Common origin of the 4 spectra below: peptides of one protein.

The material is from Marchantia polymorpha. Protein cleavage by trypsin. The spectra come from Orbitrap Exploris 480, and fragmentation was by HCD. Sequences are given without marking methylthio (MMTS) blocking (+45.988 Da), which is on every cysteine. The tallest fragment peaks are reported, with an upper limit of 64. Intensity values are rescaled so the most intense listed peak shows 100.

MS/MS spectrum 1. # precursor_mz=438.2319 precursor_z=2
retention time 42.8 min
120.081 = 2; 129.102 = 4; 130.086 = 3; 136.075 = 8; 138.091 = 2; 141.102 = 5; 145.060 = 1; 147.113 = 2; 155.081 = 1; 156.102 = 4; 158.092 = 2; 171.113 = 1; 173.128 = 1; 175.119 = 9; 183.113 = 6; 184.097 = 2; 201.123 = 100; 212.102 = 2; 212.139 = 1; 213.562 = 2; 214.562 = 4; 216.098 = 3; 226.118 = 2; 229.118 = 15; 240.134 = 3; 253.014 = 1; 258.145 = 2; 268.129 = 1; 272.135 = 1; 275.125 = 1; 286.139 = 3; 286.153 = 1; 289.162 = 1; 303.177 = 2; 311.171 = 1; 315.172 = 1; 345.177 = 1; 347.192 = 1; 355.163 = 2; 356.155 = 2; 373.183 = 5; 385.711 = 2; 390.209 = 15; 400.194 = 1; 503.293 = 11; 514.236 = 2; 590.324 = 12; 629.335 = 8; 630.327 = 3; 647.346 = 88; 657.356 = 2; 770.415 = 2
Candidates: {"DLGSISQR": "99%"}
Assignments:
- 145.06: int(GS)
- 158.09: y1-NH3
- 171.11: int(LG)
- 175.12: y1
- 201.12: a2
- 216.10: int(SQ)
- 229.12: b2
- 258.15: a3
- 268.13: b3-H2O
- 286.14: b3
- 286.15: y2-NH3
- 303.18: y2
- 315.17: y6-H2O++
- 345.18: int(GSIS)
- 355.16: b4-H2O
- 373.18: y3-NH3
- 390.21: y3
- 503.29: y4
- 590.32: y5
- 629.34: y6-H2O
- 647.35: y6

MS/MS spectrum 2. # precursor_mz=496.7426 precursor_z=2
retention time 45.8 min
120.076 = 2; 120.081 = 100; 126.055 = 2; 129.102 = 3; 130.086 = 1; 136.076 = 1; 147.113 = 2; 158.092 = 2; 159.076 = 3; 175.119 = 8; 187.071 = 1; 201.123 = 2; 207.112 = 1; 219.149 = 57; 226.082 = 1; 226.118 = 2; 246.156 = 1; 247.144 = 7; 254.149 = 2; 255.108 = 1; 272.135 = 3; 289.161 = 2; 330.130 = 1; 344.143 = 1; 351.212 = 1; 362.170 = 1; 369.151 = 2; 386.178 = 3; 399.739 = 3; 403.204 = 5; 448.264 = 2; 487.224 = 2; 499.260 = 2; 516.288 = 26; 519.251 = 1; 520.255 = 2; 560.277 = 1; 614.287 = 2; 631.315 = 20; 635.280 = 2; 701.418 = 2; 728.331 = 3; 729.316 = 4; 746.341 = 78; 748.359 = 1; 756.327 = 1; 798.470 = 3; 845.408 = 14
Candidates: {"FVDDLNNR": "99%"}
Assignments:
- 120.08: imm(F)
- 158.09: y1-NH3
- 175.12: y1
- 219.15: a2
- 247.14: b2
- 272.14: y2-NH3
- 289.16: y2
- 330.13: int(VDD)
- 344.14: int(DDL)
- 362.17: b3
- 386.18: y3-NH3
- 403.20: y3
- 499.26: y4-NH3
- 516.29: y4
- 614.29: y5-NH3
- 631.32: y5
- 728.33: y6-H2O
- 729.32: y6-NH3
- 746.34: y6
- 845.41: y7

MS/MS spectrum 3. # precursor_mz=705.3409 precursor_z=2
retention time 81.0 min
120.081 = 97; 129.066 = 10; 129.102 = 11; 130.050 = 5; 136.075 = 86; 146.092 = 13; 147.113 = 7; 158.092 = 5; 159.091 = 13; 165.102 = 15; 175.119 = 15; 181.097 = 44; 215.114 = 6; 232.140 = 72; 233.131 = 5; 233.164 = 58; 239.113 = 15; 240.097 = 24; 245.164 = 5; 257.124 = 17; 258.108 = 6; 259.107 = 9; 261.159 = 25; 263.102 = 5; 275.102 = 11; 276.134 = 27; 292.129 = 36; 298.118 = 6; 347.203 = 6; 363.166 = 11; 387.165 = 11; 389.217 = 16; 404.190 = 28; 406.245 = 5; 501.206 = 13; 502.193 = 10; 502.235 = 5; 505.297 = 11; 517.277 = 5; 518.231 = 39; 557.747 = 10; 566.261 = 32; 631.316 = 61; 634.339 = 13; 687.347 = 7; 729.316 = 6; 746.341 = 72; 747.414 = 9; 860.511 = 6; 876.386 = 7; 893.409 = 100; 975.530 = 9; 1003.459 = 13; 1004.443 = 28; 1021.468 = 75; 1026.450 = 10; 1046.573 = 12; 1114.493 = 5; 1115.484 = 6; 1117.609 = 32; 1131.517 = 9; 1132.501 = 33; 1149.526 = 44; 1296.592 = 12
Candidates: {"IFQQFDLNGDGR": "99%"}
Assignments:
- 120.08: imm(F)
- 158.09: y1-NH3
- 175.12: y1
- 215.11: y2-NH3
- 232.14: y2
- 233.16: a2
- 257.12: int(QQ)
- 261.16: b2
- 263.10: int(FD)
- 276.13: int(FQ)
- 387.17: y4-NH3
- 389.22: b3
- 404.19: y4
- 501.21: y5-NH3
- 502.24: y9-H2O++
- 517.28: b4
- 518.23: y5
- 566.26: y10-H2O++
- 631.32: y6
- 729.32: y7-NH3
- 746.34: y7
- 876.39: y8-NH3
- 893.41: y8
- 1003.46: y9-H2O
- 1004.44: y9-NH3
- 1021.47: y9
- 1131.52: y10-H2O
- 1132.50: y10-NH3
- 1149.53: y10
- 1296.59: y11

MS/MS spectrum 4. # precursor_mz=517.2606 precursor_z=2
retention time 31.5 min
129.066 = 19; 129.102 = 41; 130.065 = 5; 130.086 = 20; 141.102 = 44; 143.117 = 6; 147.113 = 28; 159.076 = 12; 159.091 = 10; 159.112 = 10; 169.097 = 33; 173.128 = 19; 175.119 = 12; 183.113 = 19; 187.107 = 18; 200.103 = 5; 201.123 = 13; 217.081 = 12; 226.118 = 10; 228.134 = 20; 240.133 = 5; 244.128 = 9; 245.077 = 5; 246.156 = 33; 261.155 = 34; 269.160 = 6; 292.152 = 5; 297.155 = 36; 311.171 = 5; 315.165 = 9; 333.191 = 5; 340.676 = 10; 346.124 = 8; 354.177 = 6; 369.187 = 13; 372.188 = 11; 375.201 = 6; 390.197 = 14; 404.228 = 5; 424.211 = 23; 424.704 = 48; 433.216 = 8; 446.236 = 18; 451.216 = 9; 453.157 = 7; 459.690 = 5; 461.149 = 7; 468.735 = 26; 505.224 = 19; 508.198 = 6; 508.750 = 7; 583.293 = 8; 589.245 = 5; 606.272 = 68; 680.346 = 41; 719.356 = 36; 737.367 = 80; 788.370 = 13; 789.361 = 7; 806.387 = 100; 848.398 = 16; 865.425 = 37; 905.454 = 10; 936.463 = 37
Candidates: {"GAVSITDENK": "99%"}
Assignments:
- 129.07: b2
- 129.10: y1-H2O
- 130.09: y1-NH3
- 147.11: y1
- 228.13: b3
- 244.13: y2-NH3
- 261.16: y2
- 297.16: b4-H2O
- 315.17: b4
- 346.12: int(TDE)
- 372.19: y3-H2O
- 390.20: y3
- 505.22: y4
- 508.75: p-NH3++
- 589.25: y5-NH3
- 606.27: y5
- 719.36: y6
- 788.37: y7-H2O
- 789.36: y7-NH3
- 806.39: y7
- 905.45: y8

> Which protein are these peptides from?
EF-hand domain-containing protein (AXG93_4620s1440, A0A176VWZ9).

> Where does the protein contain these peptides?
IFQQFDLNGDGR (25-36), FVDDLNNR (122-129), GAVSITDENK (143-152), DLGSISQR (219-226).

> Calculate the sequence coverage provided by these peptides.
Residues covered: 38; residues in the protein: 857; coverage: 4%.